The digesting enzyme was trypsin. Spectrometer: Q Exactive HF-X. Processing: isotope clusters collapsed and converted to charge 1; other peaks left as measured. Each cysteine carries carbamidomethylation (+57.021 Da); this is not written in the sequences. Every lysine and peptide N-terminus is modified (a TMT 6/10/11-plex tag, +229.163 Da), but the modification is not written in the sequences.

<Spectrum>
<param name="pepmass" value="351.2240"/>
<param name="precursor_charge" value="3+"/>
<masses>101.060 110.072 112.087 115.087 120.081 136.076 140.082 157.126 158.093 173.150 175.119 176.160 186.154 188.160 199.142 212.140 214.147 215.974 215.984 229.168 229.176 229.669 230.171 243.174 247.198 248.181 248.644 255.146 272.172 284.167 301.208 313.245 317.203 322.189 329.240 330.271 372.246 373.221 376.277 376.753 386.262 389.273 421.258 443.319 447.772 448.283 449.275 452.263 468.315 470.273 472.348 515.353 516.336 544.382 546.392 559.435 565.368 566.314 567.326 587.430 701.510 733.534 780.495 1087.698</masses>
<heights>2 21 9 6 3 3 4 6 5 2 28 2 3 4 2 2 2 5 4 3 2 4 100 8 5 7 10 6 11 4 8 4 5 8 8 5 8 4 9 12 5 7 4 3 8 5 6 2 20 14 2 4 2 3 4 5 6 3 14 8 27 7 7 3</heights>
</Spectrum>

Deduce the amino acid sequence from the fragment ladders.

The precursor m/z of 351.2240 at charge 3+ translates to a neutral mass of 1050.650 Da.

The y-ion series, read from the C-terminus, with a start of 19.018 (water plus a proton):
y1 175.119: +156.101 = R
y2 272.172: +97.053 = P
y3 373.221: +101.049 = T
y4 470.273: +97.052 = P
y5 567.326: +97.053 = P
From the final y ion to the whole peptide (MH+): 484.33 = a gap that fits R + V, after taking off the terminal +229.16 (order open)

Stepping through the b ions from the N-terminus, beginning from a proton (1.007):
b1 329.240: +328.233 = V with the terminal +229.16
b? 780.495: +451.255 = unidentified residues
MH+ minus water minus the last b ion: 253.15 = a gap that fits P + R (order open)

b 329.240 plus y 567.326 differs from the neutral mass plus two protons by 156.10 = R

Answer: the peptide is VRPPTPR, with calculated mass 1050.650 Da.

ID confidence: firm
Marked peaks:
112.087,immonium R-NH3
158.093,y1-NH3
175.119,y1
230.171,cleaved tag
243.174,b2^2+
255.146,y2-NH3
272.172,y2
284.167,y5^2+
329.240,b1
373.221,y3
452.263,y4-H2O
468.315,b2-NH3
470.273,y4
565.368,b3-NH3
567.326,y5
780.495,b5